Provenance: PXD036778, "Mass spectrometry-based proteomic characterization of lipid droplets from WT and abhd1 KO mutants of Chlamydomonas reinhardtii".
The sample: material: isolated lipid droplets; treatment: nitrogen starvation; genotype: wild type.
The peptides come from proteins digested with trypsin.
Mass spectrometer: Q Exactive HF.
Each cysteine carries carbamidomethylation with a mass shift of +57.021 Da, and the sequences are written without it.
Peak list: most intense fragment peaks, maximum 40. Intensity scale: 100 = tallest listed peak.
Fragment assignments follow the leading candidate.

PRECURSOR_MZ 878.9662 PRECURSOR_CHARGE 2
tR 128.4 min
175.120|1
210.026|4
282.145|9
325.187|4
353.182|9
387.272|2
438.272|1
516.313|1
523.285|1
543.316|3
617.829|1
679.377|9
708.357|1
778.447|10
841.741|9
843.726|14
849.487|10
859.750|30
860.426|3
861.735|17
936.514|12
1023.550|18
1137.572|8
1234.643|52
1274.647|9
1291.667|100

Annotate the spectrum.
175.120 y1 +R
387.272 y3 +LV
516.313 y4 +E
679.377 y5 +Y
778.447 y6 +V
849.487 y7 +A
936.514 y8 +S
1023.550 y9 +S
1234.643 y11 +PN
617.829 y11++
1291.667 y12 +G
282.145 b3 +[-17.0265]-QVA
353.182 b4 +A
523.285 b6 +LG
1274.647 y12-NH3
325.187 a4

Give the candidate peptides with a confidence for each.
[-17.0265]-QVAALGPNSSAVYELVR
Probability correct: 99%

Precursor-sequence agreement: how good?
Using the theoretical m/z of 878.9651, one obtains an error of +1.3 ppm.